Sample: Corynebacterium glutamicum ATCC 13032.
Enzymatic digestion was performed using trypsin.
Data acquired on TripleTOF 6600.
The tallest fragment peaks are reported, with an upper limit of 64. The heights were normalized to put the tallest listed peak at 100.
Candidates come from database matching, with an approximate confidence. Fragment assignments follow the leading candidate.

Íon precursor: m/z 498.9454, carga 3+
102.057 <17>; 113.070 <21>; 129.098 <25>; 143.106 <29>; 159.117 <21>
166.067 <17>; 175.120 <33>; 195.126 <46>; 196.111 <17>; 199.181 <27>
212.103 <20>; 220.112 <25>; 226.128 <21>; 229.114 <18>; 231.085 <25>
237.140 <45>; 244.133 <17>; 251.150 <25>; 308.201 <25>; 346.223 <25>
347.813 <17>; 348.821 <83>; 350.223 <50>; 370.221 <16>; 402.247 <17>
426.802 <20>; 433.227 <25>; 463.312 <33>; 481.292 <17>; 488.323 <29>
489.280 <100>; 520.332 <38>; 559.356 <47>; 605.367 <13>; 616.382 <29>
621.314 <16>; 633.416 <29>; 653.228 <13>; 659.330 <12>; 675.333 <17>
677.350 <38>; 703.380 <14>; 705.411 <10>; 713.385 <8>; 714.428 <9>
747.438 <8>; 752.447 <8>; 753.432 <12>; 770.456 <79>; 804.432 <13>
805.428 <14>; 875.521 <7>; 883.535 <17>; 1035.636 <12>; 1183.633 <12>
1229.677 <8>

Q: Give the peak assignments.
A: 489.280 y5+, 350.223 b3+, 237.140 b2+, 520.332 b5+, 677.350 y7+, 463.312 b4+, 175.120 y1+, 633.416 b6+, 308.201 b6-H2O++, 244.133 internal SGV, 402.247 y4+, 659.330 y7-H2O+, 875.521 b10+

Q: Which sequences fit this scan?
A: VHLIGIGGAGMSGVAR (confidence 99%)